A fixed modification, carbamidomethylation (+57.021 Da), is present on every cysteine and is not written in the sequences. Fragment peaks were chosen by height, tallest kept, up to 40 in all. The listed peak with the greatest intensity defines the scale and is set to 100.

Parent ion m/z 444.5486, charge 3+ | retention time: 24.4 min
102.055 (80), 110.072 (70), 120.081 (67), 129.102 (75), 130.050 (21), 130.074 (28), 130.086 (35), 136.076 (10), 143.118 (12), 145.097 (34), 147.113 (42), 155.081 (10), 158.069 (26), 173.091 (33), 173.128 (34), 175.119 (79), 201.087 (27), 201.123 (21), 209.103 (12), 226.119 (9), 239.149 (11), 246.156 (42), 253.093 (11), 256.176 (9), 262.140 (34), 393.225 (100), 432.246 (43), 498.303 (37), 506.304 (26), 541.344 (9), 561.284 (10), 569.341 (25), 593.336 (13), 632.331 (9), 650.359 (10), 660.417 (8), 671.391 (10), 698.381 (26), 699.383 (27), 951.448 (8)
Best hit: TAAHDDAGSLFAR 0.99
Modifications: none
Calculated monoisotopic mass: 1330.6266 Da
Mass error: -2.0 ppm
Cleavages seen: 8 of 12
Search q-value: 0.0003
Order not fixed by the main ion series: T1-A2, A3-H4, D5-A7
Marked peaks:
110.072 → Imm-H
120.081 → Imm-F
145.097 → a2
155.081 → b2-H2O
173.091 → b2
173.128 → int SL-CO
175.119 → y1
201.123 → int SL
209.103 → int AH
226.119 → b3-H2O
246.156 → y2
253.093 → int HD
393.225 → y3
506.304 → y4
593.336 → y5
650.359 → y6
951.448 → y9
Further peaks fit a co-eluting peptide: VRLEAEAEGLDK, charge 3, m/z 443.90; its peaks: y1 147.113, b2 256.176, y2 262.140, y4 432.246, b4 498.303, y5 561.284, b5 569.341, b6 698.381

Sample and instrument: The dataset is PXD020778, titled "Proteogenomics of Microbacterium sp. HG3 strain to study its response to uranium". Material from Microbacterium sp. was analysed. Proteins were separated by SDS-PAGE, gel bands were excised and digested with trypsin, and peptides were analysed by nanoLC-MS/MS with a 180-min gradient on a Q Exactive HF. The proteins were cleaved with trypsin. Spectra from Q Exactive HF.